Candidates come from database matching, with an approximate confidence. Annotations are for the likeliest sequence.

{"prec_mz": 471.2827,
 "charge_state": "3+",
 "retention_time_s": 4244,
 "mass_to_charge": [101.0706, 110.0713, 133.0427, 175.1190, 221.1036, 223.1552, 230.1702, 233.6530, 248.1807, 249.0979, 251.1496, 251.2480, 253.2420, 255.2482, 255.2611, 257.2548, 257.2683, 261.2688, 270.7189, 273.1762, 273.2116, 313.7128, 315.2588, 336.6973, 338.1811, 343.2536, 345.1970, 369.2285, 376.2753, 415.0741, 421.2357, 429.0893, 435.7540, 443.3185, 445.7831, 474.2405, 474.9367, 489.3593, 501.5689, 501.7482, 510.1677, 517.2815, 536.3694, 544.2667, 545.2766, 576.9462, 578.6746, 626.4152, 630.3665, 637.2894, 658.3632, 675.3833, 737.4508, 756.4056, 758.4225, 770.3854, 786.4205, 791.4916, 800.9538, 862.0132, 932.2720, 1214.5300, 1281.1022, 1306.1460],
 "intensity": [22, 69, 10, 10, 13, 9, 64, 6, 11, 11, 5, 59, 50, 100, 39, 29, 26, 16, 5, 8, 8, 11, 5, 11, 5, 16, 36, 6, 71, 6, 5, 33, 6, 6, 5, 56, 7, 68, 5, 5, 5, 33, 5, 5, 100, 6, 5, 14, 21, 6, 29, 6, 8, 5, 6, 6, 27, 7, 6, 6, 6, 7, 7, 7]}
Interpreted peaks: immonium Q at 101.0706, immonium H at 110.0713, internal HI-CO at 223.1552, tag ion at 230.1702, internal HI at 251.1496, y3 2+ at 313.7128, b1 at 345.1970, y4-NH3 2+ at 369.2285, y1 at 376.2753, b2 at 474.2405, y2 at 489.3593, a3 at 517.2815, b3 at 545.2766, y3 at 626.4152, a4 at 630.3665, b4 at 658.3632, y4-NH3 at 737.4508, a5 at 758.4225, b5 at 786.4205
Sequence: [+229.1629]-N[+0.9840]EAIQHIK[+229.1629] (prob. 99%)
Calculated monoisotopic mass: 1410.8237 Da | Precursor mass error: +1.8 ppm | Bonds covered: 7 of 7 | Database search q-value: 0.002 | Protein match: Complement C3-like (A0A3Q2EAS2) | Neutral mass: 1410.826 Da

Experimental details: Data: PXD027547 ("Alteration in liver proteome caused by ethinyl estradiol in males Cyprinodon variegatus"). The specimen is from Cyprinodon variegatus. Proteins were digested with trypsin. Acquisition was done on LTQ Orbitrap Elite.